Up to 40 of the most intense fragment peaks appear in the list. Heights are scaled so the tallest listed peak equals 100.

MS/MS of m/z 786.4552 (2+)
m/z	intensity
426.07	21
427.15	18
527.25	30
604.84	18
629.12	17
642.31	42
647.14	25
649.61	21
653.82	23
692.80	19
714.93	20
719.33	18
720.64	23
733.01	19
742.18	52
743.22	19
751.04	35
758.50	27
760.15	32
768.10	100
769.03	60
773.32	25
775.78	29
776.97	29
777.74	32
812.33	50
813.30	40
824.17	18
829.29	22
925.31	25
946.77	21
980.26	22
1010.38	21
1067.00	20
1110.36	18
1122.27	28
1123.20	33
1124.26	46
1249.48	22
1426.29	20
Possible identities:
#1 TFVAEVLGLDPAIVK (0.50)
Peak identities: b7-H2O (742.18), y8 (812.33), y6 (642.31), b7 (760.15), y5 (527.25), b6 (647.14), y9 (925.31), b7-H2O+i (743.22), b6-H2O (629.12)

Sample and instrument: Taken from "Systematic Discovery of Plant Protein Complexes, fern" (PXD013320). Material from Ceratopteris richardii was analysed. Sample conditions: run type: fraction series; material: frond extract; extract: native extract, size exclusion chromatography. Protease for the digest: trypsin. Source instrument: Orbitrap Fusion. The fragment scans are low resolution (about ±0.5 m/z).